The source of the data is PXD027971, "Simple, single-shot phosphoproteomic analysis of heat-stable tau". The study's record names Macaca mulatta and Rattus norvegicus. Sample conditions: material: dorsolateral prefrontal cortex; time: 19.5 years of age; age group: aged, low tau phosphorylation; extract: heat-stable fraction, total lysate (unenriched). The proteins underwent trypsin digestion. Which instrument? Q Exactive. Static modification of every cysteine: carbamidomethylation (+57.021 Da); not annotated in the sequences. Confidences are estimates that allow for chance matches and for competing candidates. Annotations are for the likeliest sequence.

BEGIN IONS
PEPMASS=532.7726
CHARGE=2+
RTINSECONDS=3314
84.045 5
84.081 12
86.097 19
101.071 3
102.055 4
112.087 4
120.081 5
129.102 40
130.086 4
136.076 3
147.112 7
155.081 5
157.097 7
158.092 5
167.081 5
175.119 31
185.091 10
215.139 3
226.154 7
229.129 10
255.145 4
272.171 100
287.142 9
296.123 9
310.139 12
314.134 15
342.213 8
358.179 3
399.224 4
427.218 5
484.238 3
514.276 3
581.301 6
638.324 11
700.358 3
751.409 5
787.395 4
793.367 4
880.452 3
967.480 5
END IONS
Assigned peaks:
* 272.171 = y2
* 175.119 = y1
* 86.097 = immonium L/I
* 314.134 = b3
* 310.139 = PPD internal
* 638.324 = y6
* 185.091 = b2
* 296.123 = b3-18
* 157.097 = a2
* 751.409 = y7
* 427.218 = b4
* 967.480 = y9
* 158.092 = y1-17
* 167.081 = b2-18
* 155.081 = GP internal
* 84.045 = immonium E-18
* 793.367 = b8
* 102.055 = immonium E
* 255.145 = y2-17
* 112.087 = immonium R-17
* 399.224 = a4
* 880.452 = y8
* 484.238 = b5
Best candidate: PSELGPPDPR
Conf.: near certain, 99%
Modified residues: none; Chemical formula: C46H73N13O16; Calculated mass: 1063.5298 Da; Intensity explained: 68%; Backbone bonds with an ion: 7 of 9; Neutral mass: 1063.531 Da